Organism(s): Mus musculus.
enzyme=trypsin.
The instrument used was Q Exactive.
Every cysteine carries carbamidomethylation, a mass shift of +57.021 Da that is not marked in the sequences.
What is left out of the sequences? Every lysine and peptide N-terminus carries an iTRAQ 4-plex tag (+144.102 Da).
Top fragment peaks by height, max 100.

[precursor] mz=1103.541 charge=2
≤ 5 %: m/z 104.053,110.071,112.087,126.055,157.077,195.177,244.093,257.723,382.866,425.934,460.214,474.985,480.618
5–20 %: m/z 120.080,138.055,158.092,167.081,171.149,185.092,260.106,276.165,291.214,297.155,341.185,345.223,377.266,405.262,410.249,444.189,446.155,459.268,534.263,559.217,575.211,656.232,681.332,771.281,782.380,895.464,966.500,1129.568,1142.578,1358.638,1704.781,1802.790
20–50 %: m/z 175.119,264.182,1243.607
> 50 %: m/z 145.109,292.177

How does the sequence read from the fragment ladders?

The precursor, m/z 1103.541 with charge state 2+, has neutral mass 2205.067 Da.

Stepping through the y ions from the C-terminus, beginning from water plus a proton (19.018):
y1 175.119: +156.101 = R
y2 276.165: +101.046 = T
y(n) 534.263: +258.098 = perhaps E + E
y(n) 681.332: +147.069 = F
y(n) 782.380: +101.048 = T
y(n) 895.464: +113.084 = L/I
y(n) 966.500: +71.036 = A
y(n) 1129.568: +163.068 = Y
y(n) 1243.607: +114.039 = N
y(n) 1358.638: +115.031 = D
Going from the last y ion to the whole peptide (MH+): 847.44 = an unread stretch

From a start of one proton (1.007), the b ions read from the N-terminal end:
b1 292.177: +291.170 = F with the terminal +144.10
b2 405.262: +113.085 = L/I

Joining the ladders at b 405.262 and y 1358.638: 443.18 = an unread stretch

These steps get as far as FL<443.18>DNYALTF<258.098>TR, leaving the gaps open. Mass does not tell L from I, so L stands for either.

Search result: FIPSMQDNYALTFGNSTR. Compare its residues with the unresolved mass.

- PSMQ: calculated 443.184, observed 443.18
- GNS: calculated 258.096, observed 258.098
The peptide's calculated mass is 2205.065 Da.

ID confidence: 0.99
Peak labels: 104.053 (immonium M); 112.087 (immonium R-NH3); 120.080 (immonium F); 145.109 (cleaved tag); 158.092 (y1-NH3); 167.081 (int(PS-H2O)); 175.119 (y1); 185.092 (int(PS)); 244.093 (int(QD)); 260.106 (int(MQ)); 264.182 (a1); 276.165 (y2); 292.177 (b1); 377.266 (a2); 405.262 (b2); 444.189 (int(PSMQ)); 460.214 (y4-NH3); 534.263 (y5); 559.217 (int(PSMQD)); 681.332 (y6); 782.380 (y7); 895.464 (y8); 966.500 (y9); 1129.568 (y10); 1243.607 (y11); 1358.638 (y12)